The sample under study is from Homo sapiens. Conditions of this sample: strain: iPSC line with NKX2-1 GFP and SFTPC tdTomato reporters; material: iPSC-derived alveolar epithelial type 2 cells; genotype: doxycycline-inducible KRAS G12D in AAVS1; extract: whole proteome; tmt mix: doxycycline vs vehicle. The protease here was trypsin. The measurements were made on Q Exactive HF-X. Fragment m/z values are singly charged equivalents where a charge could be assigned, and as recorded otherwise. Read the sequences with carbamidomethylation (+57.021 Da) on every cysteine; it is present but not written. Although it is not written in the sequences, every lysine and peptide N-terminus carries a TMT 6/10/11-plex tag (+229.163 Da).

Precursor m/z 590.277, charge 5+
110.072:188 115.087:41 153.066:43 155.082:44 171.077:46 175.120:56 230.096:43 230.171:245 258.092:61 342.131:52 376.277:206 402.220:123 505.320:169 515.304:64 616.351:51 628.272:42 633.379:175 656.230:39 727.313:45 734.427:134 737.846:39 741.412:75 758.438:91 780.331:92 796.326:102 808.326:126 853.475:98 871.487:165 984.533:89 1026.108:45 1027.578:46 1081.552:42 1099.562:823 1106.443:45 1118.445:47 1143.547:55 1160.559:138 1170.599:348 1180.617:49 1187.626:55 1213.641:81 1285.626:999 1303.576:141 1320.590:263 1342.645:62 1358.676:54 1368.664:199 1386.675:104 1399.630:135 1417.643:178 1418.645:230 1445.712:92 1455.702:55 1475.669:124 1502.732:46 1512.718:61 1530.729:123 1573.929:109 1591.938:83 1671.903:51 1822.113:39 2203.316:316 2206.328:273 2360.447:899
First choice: GDLSRPEDADTSGPCCEHTQEK
Confidence: near certain, 99%
Mods: only the fixed ones
Molecular formula: C113[13C]8H193N33[15N]2O46S2
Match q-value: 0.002
From protein: Tether containing UBX domain for GLUT4 (ASPSCR1, Q9BZE9)
Protein positions: 210-231
Species: Homo sapiens
Order not fixed by the main ion series: G1-D2, S4-R5, P6-E7, S12-G13, C16-E17
Marked peaks:
110.072 → imm. H
155.082 → int. GP
230.096 → int. PC-CO
230.171 → cleaved tag
258.092 → int. PC
342.131 → int. PED
376.277 → y_1+
402.220 → b_2+
505.320 → y_2+
515.304 → b_3+
616.351 → y_3-NH3+
633.379 → y_3+
734.427 → y_4+
741.412 → b_5-NH3+
758.438 → b_5+
853.475 → y_5-H2O+
871.487 → y_5+
984.533 → b_7+
1081.552 → b_8-H2O+
1099.562 → b_8+
1160.559 → y_7+
1170.599 → b_9+
1285.626 → b_10+
1303.576 → y_8-NH3+
1320.590 → y_8+
1358.676 → a_11+
1368.664 → b_11-H2O+
1386.675 → b_11+
1399.630 → y_9-H2O+
1417.643 → y_9+
1418.645 → y_9+ iso1
1455.702 → b_12-H2O+
1502.732 → a_13+
1512.718 → b_13-H2O+
1530.729 → b_13+